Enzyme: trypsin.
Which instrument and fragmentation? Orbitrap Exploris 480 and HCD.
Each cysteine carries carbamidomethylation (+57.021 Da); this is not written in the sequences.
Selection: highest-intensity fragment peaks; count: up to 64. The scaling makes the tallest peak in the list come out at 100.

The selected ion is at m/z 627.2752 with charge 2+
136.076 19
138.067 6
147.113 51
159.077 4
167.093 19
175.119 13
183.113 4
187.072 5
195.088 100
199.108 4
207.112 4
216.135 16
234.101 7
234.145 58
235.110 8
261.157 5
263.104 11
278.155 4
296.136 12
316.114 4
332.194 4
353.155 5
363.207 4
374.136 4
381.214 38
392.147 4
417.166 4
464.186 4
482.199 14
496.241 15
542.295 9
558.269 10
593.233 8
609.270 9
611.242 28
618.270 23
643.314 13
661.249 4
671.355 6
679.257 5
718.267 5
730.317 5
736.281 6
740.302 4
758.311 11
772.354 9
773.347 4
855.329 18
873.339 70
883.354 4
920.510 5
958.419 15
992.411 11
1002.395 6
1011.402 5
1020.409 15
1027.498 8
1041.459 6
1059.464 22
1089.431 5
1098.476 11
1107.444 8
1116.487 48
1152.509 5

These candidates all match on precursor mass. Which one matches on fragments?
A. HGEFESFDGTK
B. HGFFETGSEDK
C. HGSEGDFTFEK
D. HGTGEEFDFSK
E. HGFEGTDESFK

Option: D; peptide: HGTGEEFDFSK. The number of matched b and y ions is 5 for A, 7 for B, 5 for C, 18 for D and 7 for E.

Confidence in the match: 99%
Peak identities:
y1 +K 147.11
y2 +S 234.15
y3 +F 381.21
y4 +D 496.24
y5 +F 643.31
y6 +E 772.35
y8 +GE 958.42
y9 +T 1059.46
y10 +G 1116.49
b2 +HG 195.09
b3 +T 296.14
b4 +G 353.16
b5 +E 482.20
b6 +E 611.24
b7 +F 758.31
b8 +D 873.34
b9 +F 1020.41
b10 +S 1107.44
y2-H2O 216.14
y3-H2O 363.21
y9-H2O 1041.46
y10-H2O 1098.48
b5-H2O 464.19
b6-H2O 593.23
b7-H2O 740.30
b8-H2O 855.33
b9-H2O 1002.40
b10-H2O 1089.43
a2 167.09
a7 730.32
a9 992.41
precursor-H2O²⁺ 618.27
internal-GT 159.08
internal-GE 187.07
internal-FS-CO 207.11
internal-FS 235.11
internal-FD 263.10
internal-GEE 316.11
internal-EFD-H2O 374.14
internal-EFD 392.15
internal-TGEE 417.17